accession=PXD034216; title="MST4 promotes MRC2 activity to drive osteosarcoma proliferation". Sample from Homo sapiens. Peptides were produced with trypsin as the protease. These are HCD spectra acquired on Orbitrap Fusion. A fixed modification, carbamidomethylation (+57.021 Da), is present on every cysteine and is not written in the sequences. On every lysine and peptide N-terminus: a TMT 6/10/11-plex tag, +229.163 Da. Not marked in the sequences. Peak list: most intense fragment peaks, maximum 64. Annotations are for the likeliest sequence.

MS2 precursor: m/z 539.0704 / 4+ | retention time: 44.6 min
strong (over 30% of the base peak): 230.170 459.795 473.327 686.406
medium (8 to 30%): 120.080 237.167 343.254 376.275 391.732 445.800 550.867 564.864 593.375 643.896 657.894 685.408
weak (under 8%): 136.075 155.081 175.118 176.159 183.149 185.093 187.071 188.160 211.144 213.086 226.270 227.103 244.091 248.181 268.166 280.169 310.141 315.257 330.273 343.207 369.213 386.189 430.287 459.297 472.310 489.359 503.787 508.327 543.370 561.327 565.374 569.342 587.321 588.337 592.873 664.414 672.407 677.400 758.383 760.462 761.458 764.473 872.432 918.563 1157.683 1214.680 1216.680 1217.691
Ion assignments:
376.275 y1 +K
473.327 y2 +P
237.167 y2++
685.408 y4 +PD
343.207 y4++
391.732 y5++ +P
343.254 b1 +L
430.287 b2 +S
561.327 b3 +M
459.795 b4++ +K
508.327 b5++ +P
564.864 b6++ +L
593.375 b7++ +G
657.894 b8++ +E
686.406 b9++ +G
677.400 b9-H2O++
315.257 a1
155.081 internal GP
183.149 internal PL-CO
185.093 internal PD-CO
187.071 internal GE
211.144 internal PL
213.086 internal PD
244.091 internal GEG
268.166 internal PLG
310.141 internal PPD
230.170 tag ion
Leading candidate: LSMKPLGEGPPDPK - confident
Modifications: only the fixed ones | Formula: C89[13C]12H168N19[15N]3O26S | Monoisotopic mass: 2152.2534 Da | Mass error: -0.4 ppm | Backbone bonds with an ion: 12 of 13 | Order not shown by the fragments: P11-D12